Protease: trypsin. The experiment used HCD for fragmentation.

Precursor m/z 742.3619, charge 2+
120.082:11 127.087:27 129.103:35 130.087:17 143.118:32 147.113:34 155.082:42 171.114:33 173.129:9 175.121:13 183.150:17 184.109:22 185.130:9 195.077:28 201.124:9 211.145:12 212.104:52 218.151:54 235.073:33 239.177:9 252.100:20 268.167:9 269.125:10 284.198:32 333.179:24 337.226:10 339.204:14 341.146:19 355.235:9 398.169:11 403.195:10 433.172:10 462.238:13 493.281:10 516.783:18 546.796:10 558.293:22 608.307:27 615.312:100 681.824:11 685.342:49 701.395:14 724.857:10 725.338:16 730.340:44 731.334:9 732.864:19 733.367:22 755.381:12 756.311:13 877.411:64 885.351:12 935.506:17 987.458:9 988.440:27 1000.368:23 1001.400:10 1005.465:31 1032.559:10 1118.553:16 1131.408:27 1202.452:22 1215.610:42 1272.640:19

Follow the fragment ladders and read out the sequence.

With m/z 742.3619 and charge 2+, the precursor has a neutral mass of 1482.709 Da.

y series read C-terminus first; origin at water plus a proton (19.018):
y1 147.113: +128.095 = K
y2 218.151: +71.038 = A
y3 333.179: +115.028 = D
y? 558.293: +225.114 = a gap that may be P + Q (this step gives no order)
y? 615.312: +57.019 = G
y? 730.340: +115.028 = D
y? 877.411: +147.071 = F
y? 1005.465: +128.054 = Q
y? 1118.553: +113.088 = L/I
y? 1215.610: +97.057 = P
y? 1272.640: +57.030 = G
Last y -> MH+ (whole peptide): 211.08 = a gap that may be N + P (this step gives no order)

b series (read from the N-terminus; start 1.007, a proton):
b2 212.104: +211.097 = a gap that may be N + P (this step gives no order)
b3 269.125: +57.021 = G

So far the sequence reads [211.097 Da]GPLQFDG[225.114 Da]DAK, with masses in place of the unread parts. I and L are not distinguished.

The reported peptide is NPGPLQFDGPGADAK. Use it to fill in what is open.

211.097: NP, 211.096 by calculation
225.114: PGA, 225.111 by calculation
Calculated mass 1482.710 Da; observed 1482.709 Da.

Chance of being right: 99%
Peak identities: 147.113 is y1 +K; 218.151 is y2 +A; 333.179 is y3 +D; 558.293 is y6 +PGA; 615.312 is y7 +G; 730.340 is y8 +D; 877.411 is y9 +F; 1005.465 is y10 +Q; 1118.553 is y11 +L; 1215.610 is y12 +P; 608.307 is y12^2; 1272.640 is y13 +G; 685.342 is y14^2 +P; 212.104 is b2 +NP; 269.125 is b3 +G; 129.103 is y1-H2O; 130.087 is y1-NH3; 201.124 is y2-NH3; 987.458 is y10-H2O; 988.440 is y10-NH3; 195.077 is b2-NH3; 252.100 is b3-NH3; 462.238 is b5-NH3; 184.109 is a2; 733.367 is parent-H2O^2; 127.087 is internal PG-CO; 155.082 is internal PG; 183.150 is internal PL-CO; 211.145 is internal PL; 268.167 is internal GPL; 339.204 is internal PLQ; 341.146 is internal PGAD; 493.281 is internal PGPLQ; 120.082 is Imm-F